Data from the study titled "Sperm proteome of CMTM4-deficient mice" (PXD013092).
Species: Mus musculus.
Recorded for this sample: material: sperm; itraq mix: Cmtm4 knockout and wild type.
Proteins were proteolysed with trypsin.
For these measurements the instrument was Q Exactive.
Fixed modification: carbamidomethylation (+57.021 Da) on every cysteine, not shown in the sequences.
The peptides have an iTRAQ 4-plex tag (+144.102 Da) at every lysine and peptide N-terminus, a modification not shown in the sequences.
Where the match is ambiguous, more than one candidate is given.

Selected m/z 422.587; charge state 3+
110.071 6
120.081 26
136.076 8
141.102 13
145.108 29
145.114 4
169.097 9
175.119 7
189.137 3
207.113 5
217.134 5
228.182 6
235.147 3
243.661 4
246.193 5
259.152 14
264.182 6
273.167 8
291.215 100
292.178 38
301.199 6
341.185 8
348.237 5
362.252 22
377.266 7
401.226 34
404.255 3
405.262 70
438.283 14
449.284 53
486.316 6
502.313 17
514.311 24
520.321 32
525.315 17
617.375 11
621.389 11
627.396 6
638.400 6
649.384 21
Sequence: FIPFPASAK
Conf.: 99%
Modifications: only the fixed ones
Elemental formula: C57[13C]6H96N12[15N]2O13
Theoretical neutral mass: 1264.7423 Da
Share of listed intensity explained: 69%
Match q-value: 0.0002
Measured neutral mass: 1264.739 Da
Stretches of unproven order: none
Interpreted peaks: F immonium 120.081, int PA-CO 141.102, intact tag 145.108, int PA 169.097, a1 264.182, y1 291.215, b1 292.178, y2 362.252, a2 377.266, b2 405.262, y3 449.284, b3 502.313, y4 520.321, y5 617.375, a4 621.389, b4 649.384